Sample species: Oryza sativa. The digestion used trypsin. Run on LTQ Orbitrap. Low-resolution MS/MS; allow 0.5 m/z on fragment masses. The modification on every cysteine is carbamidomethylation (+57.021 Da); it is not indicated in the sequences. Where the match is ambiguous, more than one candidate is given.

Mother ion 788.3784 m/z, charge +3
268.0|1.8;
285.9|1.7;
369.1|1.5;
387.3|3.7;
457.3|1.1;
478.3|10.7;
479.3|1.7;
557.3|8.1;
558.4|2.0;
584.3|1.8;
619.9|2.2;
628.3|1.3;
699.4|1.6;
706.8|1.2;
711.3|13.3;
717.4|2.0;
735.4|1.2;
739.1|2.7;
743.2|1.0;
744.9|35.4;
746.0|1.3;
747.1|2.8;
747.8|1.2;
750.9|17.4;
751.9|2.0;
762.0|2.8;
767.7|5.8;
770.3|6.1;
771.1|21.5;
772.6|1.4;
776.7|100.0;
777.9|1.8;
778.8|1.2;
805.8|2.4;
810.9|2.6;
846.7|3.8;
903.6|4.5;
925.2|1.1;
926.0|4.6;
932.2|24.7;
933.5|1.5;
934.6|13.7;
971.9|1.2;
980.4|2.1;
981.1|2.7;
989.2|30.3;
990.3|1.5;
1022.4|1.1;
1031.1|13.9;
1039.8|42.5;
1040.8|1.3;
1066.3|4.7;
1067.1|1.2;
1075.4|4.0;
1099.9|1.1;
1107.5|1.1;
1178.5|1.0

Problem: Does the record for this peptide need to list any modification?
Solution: Yes. To be listed: acetylation on the N-terminus.

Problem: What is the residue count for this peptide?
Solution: 25 residues in total.

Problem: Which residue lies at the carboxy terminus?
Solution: K, lysine.

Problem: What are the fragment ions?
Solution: 478.3 is y4 | 767.7 is y16++ | 810.9 is y17++ | 846.7 is y18++ | 903.6 is y19++ | 932.2 is y20++ | 989.2 is y21++ | 1039.8 is y22++ | 1075.4 is y23++ | 750.9 is y24+++ | 387.3 is b4 | 744.9 is y24-H2O+++ | 619.9 is b15-H2O++ | 805.8 is b19-H2O++ | 934.6 is b21-H2O++ | 479.3 is y4 isotope

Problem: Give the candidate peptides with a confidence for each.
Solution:
1) (ac)-ATATNGNASAAAAAADSAVQEPPHK (very strong)